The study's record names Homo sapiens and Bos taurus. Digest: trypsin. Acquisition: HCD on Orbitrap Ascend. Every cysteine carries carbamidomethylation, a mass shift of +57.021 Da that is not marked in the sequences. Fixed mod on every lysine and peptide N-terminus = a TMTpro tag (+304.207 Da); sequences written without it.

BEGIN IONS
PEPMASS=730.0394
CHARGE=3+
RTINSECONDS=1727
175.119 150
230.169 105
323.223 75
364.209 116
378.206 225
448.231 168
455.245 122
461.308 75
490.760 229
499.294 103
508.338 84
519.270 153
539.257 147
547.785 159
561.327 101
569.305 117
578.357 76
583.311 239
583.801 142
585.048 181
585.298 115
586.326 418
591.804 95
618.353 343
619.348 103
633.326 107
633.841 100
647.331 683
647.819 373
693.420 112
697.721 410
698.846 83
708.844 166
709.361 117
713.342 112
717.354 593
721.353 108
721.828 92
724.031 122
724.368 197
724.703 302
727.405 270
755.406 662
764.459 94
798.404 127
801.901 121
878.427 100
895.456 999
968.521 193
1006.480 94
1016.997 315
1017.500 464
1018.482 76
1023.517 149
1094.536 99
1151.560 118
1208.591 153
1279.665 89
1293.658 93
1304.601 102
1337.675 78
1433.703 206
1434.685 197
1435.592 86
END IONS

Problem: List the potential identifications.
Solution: GAGAGHPGAGGAQPPDSPAGVR, firm

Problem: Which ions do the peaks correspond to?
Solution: y1 (175.119); b6 2+ (378.206); y9 2+ (448.231); b8 2+ (455.245); b9 2+ (490.760); y5 (499.294); b10 2+ (519.270); y11-NH3 2+ (539.257); b11 2+ (547.785); b4 (561.327); y6-NH3 (569.305); y6 (586.326); b5 (618.353); b13 2+ (647.331); y16-NH3 2+ (708.844); y16 2+ (717.354); prec-H2O 3+ (724.031); prec-NH3 3+ (724.368); prec-NH3 3+ 13C (724.703); b6 (755.406); y8 (798.404); b16 2+ (801.901); y20 2+ (878.427); y9 (895.456); y10-NH3 (1006.480); y10 (1023.517); y12 (1151.560); y13 (1208.591); b13 (1293.658); y16 (1433.703)

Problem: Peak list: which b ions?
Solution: b4, b5, b6, b8, b9, b10, b11, b13 and b16.

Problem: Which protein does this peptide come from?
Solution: Beta-1-syntrophin (SNTB1, Q13884, Homo sapiens), residues 71 to 92.